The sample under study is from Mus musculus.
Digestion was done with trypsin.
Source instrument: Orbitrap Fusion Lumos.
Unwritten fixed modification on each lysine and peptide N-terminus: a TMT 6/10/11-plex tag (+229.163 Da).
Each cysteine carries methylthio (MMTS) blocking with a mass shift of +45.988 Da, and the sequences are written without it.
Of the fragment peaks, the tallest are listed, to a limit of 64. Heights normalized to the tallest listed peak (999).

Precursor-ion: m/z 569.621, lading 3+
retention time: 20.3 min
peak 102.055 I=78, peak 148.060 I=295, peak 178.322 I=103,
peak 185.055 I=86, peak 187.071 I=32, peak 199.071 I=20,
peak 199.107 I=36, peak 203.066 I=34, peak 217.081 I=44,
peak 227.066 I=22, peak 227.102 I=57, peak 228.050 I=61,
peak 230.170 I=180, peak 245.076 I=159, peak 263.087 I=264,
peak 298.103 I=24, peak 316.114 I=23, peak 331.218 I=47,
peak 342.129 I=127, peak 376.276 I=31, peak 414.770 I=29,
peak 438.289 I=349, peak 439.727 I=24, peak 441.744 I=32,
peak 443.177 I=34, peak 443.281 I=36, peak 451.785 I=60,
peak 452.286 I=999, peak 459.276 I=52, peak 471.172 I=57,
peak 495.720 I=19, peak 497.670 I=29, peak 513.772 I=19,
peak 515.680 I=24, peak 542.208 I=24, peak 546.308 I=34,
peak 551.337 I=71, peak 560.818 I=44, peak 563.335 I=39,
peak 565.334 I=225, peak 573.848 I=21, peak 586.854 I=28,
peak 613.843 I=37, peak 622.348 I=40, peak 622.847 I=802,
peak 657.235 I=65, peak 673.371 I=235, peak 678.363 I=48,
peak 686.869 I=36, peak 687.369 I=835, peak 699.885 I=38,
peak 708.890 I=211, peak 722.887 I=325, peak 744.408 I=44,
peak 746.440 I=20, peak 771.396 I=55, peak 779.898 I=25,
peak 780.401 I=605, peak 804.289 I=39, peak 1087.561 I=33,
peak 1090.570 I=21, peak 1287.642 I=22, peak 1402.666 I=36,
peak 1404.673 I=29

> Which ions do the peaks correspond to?
102.055 = imm E | 148.060 = y1 | 187.071 = int. AD | 199.107 = int. PE-CO | 227.102 = int. PE | 230.170 = cleaved tag | 245.076 = y2-H2O | 263.087 = y2 | 316.114 = y3-H2O | 331.218 = b1 | 342.129 = int. PED | 443.281 = b4-H2O^2 | 452.286 = b4^2 | 459.276 = b2 | 471.172 = int. PEDE | 542.208 = int. PEDEA | 546.308 = b3 | 565.334 = b6^2 | 613.843 = b7-H2O^2 | 622.847 = b7^2 | 657.235 = int. PEDEAD | 678.363 = b8-H2O^2 | 687.369 = b8^2 | 722.887 = b9^2 | 771.396 = b10-H2O^2 | 780.401 = b10^2 | 804.289 = y7

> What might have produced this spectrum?
TQSKPEDEADE
Match probability: 0.99

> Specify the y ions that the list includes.
y1, y2 and y7.

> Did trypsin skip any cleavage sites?
No missed cleavages.